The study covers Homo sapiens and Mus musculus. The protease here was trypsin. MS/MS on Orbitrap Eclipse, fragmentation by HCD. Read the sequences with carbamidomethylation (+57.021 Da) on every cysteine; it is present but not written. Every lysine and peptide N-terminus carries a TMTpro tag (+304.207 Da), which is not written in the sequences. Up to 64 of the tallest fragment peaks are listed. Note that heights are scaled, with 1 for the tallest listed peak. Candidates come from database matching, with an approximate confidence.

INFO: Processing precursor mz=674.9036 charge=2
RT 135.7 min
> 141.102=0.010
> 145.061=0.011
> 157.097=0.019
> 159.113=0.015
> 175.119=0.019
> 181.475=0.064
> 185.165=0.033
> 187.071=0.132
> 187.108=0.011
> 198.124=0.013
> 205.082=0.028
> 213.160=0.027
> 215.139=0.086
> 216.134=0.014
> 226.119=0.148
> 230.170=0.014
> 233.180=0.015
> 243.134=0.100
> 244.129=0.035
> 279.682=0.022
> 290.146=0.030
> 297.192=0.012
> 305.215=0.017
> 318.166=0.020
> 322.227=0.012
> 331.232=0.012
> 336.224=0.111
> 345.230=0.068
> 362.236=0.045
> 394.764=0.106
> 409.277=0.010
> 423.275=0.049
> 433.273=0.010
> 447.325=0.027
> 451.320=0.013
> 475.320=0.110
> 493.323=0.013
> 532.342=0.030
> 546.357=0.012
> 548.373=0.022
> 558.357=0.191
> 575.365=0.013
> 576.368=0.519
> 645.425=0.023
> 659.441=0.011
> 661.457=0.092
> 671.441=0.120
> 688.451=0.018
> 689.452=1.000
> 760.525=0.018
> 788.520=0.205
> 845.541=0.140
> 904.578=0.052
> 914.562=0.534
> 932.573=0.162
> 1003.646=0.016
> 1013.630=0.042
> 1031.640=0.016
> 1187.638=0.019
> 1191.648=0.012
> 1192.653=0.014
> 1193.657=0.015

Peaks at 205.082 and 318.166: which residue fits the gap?
Difference 113.084, in line with leucine or isoleucine (L/I) (residue mass 113.084).

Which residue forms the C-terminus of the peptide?
Glycine (G).

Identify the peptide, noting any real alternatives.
{"GLTIVGSVLEG": 0.99}

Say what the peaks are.
internal GS (145.06); internal VG (157.10); internal SV-CO (159.11); internal IV-CO (185.17); y2-H2O (187.07); internal SV (187.11); y2 (205.08); internal IV (213.16); internal LT (215.14); internal VGS-H2O (226.12); internal LE (243.13); internal VGS (244.13); tag ion (305.22); y3 (318.17); b1 (362.24); a2 (447.33); b2 (475.32); a3 (548.37); b3-H2O (558.36); b3 (576.37); a4 (661.46); b4-H2O (671.44); b4 (689.45); a5 (760.53); b5 (788.52); b6 (845.54); a7 (904.58); b7-H2O (914.56); b7 (932.57); a8 (1003.65); b8-H2O (1013.63); b8 (1031.64)

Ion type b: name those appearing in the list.
b1, b2, b3, b4, b5, b6, b7 and b8.